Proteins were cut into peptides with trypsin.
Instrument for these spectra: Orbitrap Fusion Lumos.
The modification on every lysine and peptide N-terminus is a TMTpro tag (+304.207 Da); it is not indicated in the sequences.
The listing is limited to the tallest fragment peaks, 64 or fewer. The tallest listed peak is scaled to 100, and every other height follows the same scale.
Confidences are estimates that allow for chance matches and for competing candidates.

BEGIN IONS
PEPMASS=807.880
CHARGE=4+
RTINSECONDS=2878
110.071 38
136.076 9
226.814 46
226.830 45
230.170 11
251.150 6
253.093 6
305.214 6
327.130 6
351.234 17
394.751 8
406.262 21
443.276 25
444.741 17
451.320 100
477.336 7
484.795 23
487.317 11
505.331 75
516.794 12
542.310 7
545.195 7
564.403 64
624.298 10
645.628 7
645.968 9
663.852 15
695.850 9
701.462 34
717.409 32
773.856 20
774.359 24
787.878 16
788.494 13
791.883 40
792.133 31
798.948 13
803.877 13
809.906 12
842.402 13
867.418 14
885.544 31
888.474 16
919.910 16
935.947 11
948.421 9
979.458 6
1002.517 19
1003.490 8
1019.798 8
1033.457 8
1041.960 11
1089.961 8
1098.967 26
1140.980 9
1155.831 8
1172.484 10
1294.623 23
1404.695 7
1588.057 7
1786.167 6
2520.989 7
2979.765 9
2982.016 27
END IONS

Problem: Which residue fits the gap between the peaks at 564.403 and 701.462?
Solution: That is a gap of 137.059, so it matches histidine (H) (residue mass 137.059).

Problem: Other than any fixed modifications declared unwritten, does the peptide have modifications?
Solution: Yes, as follows: oxidation on M18.

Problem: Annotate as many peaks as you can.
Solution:
y1: 451.320
y2: 564.403
y3: 701.462
y3(2+): 351.234
y4: 788.494
y4(2+): 394.751
y5: 885.544
y5(2+): 443.276
y6(2+): 516.794
y10(2+): 695.850
y14(3+): 645.628
b1: 406.262
b2: 505.331
b4: 717.409
b6: 888.474
b7: 1002.517
b9: 1294.623
b11(2+): 773.856
b13(2+): 919.910
b14(2+): 948.421
b17(2+): 1098.967
b18(2+): 1172.484
y6-CH4SO(2+): 484.795
y10-CH4SO(2+): 663.852
b2-H2O: 487.317
b17-H2O(2+): 1089.961
a2: 477.336
parent-CH4SO(4+): 791.883
internal-HI: 251.150
internal-HD: 253.093
internal-PDN: 327.130
internal-YEHD: 545.195
immonium H: 110.071
immonium Y: 136.076
tag ion: 305.214
y14(3+) 13C: 645.968
b11(2+) 13C: 774.359
parent-CH4SO(4+) 13C: 792.133

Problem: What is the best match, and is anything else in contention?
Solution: {"TVPDNGNYEHDYEGADDM(+15.99)PSHIK": 0.99}

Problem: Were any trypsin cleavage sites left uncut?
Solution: Count: 0.

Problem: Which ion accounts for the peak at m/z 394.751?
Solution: m/z 394.751 is assigned as y4(2+), that is, the last 4 residues (SHIK), charge 2+.

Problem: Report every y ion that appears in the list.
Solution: y1, y2, y3, y4, y5, y6, y10 and y14.